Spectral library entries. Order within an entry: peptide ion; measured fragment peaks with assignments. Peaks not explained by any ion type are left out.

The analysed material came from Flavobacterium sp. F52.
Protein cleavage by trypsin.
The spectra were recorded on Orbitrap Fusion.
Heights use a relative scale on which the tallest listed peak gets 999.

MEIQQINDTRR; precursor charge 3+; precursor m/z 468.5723
233.10	53	a2
331.17	19	y5²⁺
343.16	25	int IND
415.24	18	y3-NH3
432.27	50	y3
443.23	85	y7-NH3²⁺
451.74	118	y7²⁺
506.77	63	y8-H2O²⁺
507.26	195	y8-NH3²⁺
515.77	385	y8²⁺
563.80	32	y9-NH3²⁺
572.31	999	y9²⁺
627.83	82	y10-H2O²⁺
636.83	938	y10²⁺
644.31	104	y5-NH3
661.33	40	y5
757.39	23	y6-NH3
774.42	24	y6
Reliability: high, 99%

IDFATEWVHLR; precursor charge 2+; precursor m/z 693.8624
229.12	106	b2
263.10	50	int DF
288.20	117	y2
376.19	245	b3
408.24	38	y3-NH3
417.17	147	int TEW
419.23	59	a4
425.26	440	y3
447.22	77	b4
470.75	151	y7²⁺
497.26	48	y8-H2O²⁺
506.27	85	y8²⁺
524.33	469	y4
530.26	77	b5-H2O
548.27	90	b5
570.80	133	y9-H2O²⁺
579.80	516	y9²⁺
628.31	89	y10-H2O²⁺
637.32	420	y10²⁺
659.30	114	b6-H2O
677.32	50	b6
684.86	184	p-H2O²⁺
685.35	196	p-NH3²⁺
710.41	789	y5
839.45	730	y6
863.39	54	b7
923.47	60	y7-NH3
940.50	999	y7
1011.54	451	y8
1099.51	36	b9
1158.61	135	y9
1273.64	123	y10
Reliability: high, 99%

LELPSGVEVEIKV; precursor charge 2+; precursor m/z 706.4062
215.14	84	a2
243.14	389	b2
246.18	32	y2
338.21	15	b3-H2O
341.18	37	int PSGV
356.22	205	b3
359.26	64	y3
470.22	55	int PSGVE
470.30	25	y4-H2O
471.24	18	int EVEI
488.31	50	y4
519.79	28	y10-H2O²⁺
528.80	879	y10²⁺
540.30	18	b5
569.29	123	int PSGVEV
576.34	57	y11-H2O²⁺
585.34	632	y11²⁺
587.38	46	y5
597.32	16	b6
696.40	27	b7
697.40	40	p-H2O²⁺
716.42	114	y6
815.49	38	y7
825.43	16	b8
872.51	117	y8
924.50	51	b9
959.54	166	y9
1038.59	22	y10-H2O
1056.59	999	y10
1169.68	110	y11
Reliability: high, 99%

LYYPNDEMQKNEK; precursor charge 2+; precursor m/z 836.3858
249.16	135	a2
277.15	334	b2
390.20	46	y3
440.22	69	b3
490.19	33	int YPND
568.25	40	y9²⁺
607.78	40	y10-H2O²⁺
616.78	999	y10²⁺
646.34	33	y5
689.80	102	b11-H2O²⁺
698.31	820	y11²⁺
715.26	47	int PNDEMQ
777.39	43	y6
779.84	110	y12²⁺
827.38	47	p-H2O²⁺
827.87	92	p-NH3²⁺
1021.46	82	y8
1135.50	44	y9
1232.56	198	y10
Reliability: high, 99%